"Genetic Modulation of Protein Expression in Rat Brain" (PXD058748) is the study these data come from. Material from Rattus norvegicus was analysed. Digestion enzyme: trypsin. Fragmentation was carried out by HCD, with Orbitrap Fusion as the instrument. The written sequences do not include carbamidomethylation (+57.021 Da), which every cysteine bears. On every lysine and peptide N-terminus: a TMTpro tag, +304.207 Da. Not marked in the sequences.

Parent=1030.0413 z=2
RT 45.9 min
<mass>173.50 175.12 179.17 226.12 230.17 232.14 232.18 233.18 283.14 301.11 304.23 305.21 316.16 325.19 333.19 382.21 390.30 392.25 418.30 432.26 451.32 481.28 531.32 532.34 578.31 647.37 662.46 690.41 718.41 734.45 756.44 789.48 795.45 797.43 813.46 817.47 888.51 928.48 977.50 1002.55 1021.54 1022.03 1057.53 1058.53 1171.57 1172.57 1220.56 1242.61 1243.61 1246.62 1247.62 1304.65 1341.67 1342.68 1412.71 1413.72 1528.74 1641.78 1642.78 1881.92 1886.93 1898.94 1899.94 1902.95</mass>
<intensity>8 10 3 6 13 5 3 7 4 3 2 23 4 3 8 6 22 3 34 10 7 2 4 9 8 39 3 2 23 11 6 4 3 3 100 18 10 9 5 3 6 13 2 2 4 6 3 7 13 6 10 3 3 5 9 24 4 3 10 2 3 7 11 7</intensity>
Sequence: INDAVANEDGPQVVTGR - very strong
Formula: C80[13C]7H144N24[15N]2O31
Mass error: +0.7 ppm
Share of listed intensity explained: 71%
Protein's organism: Rattus norvegicus
Neutral mass: 2058.068 Da
Stretches of unproven order: P11-Q12
What each peak is: y1 (175.12), y2 (232.14), y3 (333.19), y4 (432.26), y5 (531.32), y7 (756.44), y8 (813.46), y9 (928.48), y10 (1057.53), y11 (1171.57), y12 (1242.61), y13 (1341.67), y14 (1412.71), y16 (1641.78), b1 (418.30), b2 (532.34), b3 (647.37), b4 (718.41), b5 (817.47), b6 (888.51), b7 (1002.55), b9 (1246.62), b12 (1528.74), y3-NH3 (316.16), y8-H2O (795.45), a1 (390.30), a4 (690.41), a5 (789.48), precursor-NH3++ (1021.54), internal PQ (226.12), internal GPQ (283.14), internal NDA (301.11), internal PQV (325.19), internal GPQV (382.21), whole tag (305.21), precursor-NH3++ M+1 (1022.03), y10 M+1 (1058.53), y13 M+1 (1342.68)